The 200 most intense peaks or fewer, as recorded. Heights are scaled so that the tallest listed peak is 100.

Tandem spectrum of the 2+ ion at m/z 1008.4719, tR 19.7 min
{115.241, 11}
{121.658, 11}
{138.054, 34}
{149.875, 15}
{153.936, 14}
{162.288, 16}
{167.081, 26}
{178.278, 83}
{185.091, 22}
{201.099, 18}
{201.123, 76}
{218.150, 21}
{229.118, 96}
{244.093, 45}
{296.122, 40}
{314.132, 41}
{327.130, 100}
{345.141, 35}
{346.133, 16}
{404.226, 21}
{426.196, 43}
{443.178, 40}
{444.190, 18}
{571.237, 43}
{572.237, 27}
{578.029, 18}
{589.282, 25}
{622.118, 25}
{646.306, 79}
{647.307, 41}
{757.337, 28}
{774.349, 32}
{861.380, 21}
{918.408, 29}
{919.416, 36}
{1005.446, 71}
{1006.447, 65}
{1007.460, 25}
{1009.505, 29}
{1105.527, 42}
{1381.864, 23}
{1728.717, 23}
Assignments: [(589.28, "y(5)"), (646.31, "y(6)"), (774.35, "y(7)"), (861.38, "y(8)"), (918.41, "y(9)"), (1005.45, "y(10)"), (229.12, "b(2)"), (757.34, "y(7)-NH3"), (201.12, "a(2)"), (296.12, "int(PSE-H2O)"), (314.13, "int(PSE)"), (443.18, "int(PSEE)"), (571.24, "int(PSEEQ)"), (572.24, "int(PSEEQ) 13C"), (647.31, "y(6) 13C"), (1006.45, "y(10) 13C"), (1007.46, "y(10) 13C2")]
Peptide: VELPSEEQVSGSQGPSEEK [90%]
PTMs: none
Calculated monoisotopic mass: 2014.9331 Da
Cleavages seen: 7 of 18
Protein's organism: Homo sapiens
Stretches of unproven order: V1-E2, L3-V9, P15-K19

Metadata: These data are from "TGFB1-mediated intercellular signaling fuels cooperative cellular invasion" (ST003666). The biological material was derived from Homo sapiens. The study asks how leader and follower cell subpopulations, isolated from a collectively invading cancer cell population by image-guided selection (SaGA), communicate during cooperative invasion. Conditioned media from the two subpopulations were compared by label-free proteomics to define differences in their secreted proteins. The sample: material: conditioned medium; strain: follower subpopulation. The digestion used trypsin. The fragmentation method was HCD, and the measurements were made on Thermo Orbitrap Fusion Lumos Tribrid.